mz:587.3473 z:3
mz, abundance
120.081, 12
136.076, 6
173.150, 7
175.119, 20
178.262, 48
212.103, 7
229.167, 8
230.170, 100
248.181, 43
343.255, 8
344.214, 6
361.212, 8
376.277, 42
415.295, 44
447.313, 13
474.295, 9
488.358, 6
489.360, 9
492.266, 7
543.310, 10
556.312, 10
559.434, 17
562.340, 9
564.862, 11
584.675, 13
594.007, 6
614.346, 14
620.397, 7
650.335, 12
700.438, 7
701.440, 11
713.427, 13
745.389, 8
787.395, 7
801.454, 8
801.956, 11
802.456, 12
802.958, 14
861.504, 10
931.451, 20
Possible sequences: {"[+229.1629]-NAQAMADALLK[+229.1629]R": "99%"}
Modifications: a TMT 6/10/11-plex tag on the N-terminus and a TMT 6/10/11-plex tag on K11; Theoretical neutral mass: 1759.0180 Da; Precursor mass error: +1.2 ppm; Share of listed intensity explained: 35%; Cleavages seen: 6 of 11; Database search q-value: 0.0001; Precursor neutral mass: 1759.020 Da; Order taken from the database: A2-Q3, A6-D7, A8-K11
Assignments: y1 (175.12); whole tag (230.17); b1 (344.21); y5^2 (415.30); b3 (543.31); b4 (614.35); b5 (745.39); b7 (931.45)

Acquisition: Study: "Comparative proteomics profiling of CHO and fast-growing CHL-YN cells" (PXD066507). In terms of species, the sample is from Cricetulus griseus. Conditions of this sample: tmt channels: CHO-K1-IgG cells, CHL-YN-IgG cells, lung tissue (triplicates); fraction: 24. Cleaved with trypsin. Acquired on Orbitrap Fusion Lumos with HCD.